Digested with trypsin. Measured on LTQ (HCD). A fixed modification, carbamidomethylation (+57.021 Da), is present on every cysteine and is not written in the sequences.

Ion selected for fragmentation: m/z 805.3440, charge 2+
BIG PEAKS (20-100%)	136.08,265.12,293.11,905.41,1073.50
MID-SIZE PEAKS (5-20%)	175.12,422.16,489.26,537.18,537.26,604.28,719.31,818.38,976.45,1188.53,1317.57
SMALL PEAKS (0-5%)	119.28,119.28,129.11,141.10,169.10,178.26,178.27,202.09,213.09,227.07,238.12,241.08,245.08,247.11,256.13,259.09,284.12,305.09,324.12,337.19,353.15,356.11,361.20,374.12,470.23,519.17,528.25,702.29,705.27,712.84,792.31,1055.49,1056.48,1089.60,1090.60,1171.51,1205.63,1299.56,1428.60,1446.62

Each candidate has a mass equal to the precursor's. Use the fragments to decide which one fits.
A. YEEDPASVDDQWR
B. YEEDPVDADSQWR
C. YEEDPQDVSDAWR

Answer A: YEEDPASVDDQWR.

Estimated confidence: confident, 99%
Fragment assignments: 136.08 -> Y immonium; 141.10 -> int. PA-CO; 169.10 -> int. PA; 175.12 -> y1+; 213.09 -> int. DP; 227.07 -> int. ED-H2O; 238.12 -> int. PAS-H2O; 241.08 -> int. EE-H2O; 245.08 -> int. ED; 256.13 -> int. PAS; 259.09 -> int. EE; 265.12 -> a2+; 284.12 -> int. DPA; 293.11 -> b2+; 356.11 -> int. EED-H2O; 361.20 -> y2+; 374.12 -> int. EED; 422.16 -> b3+; 470.23 -> int. PASVD; 489.26 -> y3+; 519.17 -> b4-H2O+; 528.25 -> y9-H2O++; 537.18 -> b4+; 537.26 -> y9++; 604.28 -> y4+; 702.29 -> y5-NH3+; 705.27 -> b6+; 719.31 -> y5+; 792.31 -> b7+; 818.38 -> y6+; 905.41 -> y7+; 976.45 -> y8+; 1055.49 -> y9-H2O+; 1056.48 -> y9-NH3+; 1073.50 -> y9+; 1171.51 -> y10-NH3+; 1188.53 -> y10+; 1299.56 -> y11-H2O+; 1317.57 -> y11+; 1428.60 -> y12-H2O+; 1446.62 -> y12+